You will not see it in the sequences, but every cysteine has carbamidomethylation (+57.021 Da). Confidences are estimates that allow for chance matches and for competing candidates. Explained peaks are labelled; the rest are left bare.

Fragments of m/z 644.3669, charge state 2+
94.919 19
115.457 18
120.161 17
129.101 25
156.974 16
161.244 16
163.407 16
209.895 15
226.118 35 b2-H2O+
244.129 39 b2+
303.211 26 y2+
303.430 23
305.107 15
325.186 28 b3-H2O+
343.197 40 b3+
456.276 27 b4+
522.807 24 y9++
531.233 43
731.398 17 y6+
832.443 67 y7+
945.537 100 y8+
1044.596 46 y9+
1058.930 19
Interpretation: DKVLTEVAEKR [99%]
Error: -0.1 ppm | Explained intensity: 65% | Bond coverage: 5 of 10 | Protein: Transcription-repair-coupling factor (mfd, A0ABN3ZH94) | Protein positions: 942-952 | Taxon: Bacillus atrophaeus | Observed mass: 1286.719 Da | Residues whose order the peaks leave open: D1-K2, E6-E9, K10-R11

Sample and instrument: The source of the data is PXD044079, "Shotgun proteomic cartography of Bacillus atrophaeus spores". Species sampled: Bacillus atrophaeus ATCC 9372. Spore proteins briefly migrated on SDS-PAGE, excised as a single band, trypsin digested, and analysed by LC-MS/MS on a Q Exactive HF. Sample conditions: strain: ATCC 9372; material: spores; extract: SDS-PAGE single band, trypsin digest. The digestion used trypsin. Measured on Q Exactive HF.